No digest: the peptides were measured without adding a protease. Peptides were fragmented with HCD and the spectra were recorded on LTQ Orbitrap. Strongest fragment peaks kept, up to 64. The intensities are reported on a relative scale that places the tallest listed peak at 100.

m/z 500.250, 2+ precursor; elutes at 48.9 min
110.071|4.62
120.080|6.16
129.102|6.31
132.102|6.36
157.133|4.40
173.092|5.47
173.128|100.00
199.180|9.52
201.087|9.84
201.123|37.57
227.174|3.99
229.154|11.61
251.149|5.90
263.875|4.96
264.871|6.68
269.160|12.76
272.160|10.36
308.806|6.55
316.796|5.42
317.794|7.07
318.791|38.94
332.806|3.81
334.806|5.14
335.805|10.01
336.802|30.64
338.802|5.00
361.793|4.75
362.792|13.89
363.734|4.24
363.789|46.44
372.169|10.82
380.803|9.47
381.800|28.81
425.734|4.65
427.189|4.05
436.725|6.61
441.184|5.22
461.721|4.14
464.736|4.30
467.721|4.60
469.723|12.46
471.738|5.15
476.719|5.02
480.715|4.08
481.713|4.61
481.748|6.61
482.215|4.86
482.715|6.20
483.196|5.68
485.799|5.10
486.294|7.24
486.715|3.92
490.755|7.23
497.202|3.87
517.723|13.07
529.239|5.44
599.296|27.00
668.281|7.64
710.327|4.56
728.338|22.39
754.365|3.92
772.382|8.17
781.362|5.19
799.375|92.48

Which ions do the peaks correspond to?
110.07 Imm-H
132.10 y1
173.09 AE-CO internal
173.13 a2
201.09 AE internal
201.12 b2
251.15 y2-H2O
269.16 y2
272.16 b3
372.17 y3
482.22 y4-H2O
483.20 y4-NH3
599.30 y5
710.33 y6-H2O
728.34 y6
781.36 y7-H2O
799.38 y7

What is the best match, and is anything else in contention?
SLAEVQCHL, probability 0.99

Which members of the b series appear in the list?
b2 and b3.

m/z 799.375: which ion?
What appears at m/z 799.375 is y7, namely the last 7 residues (AEVQCHL), charge 1+.

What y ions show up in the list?
y1, y2, y3, y5, y6 and y7.

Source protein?
Inositol 1,4,5-trisphosphate-gated calcium channel ITPR1 (ITPR1, Q14643), residues 1799 to 1807.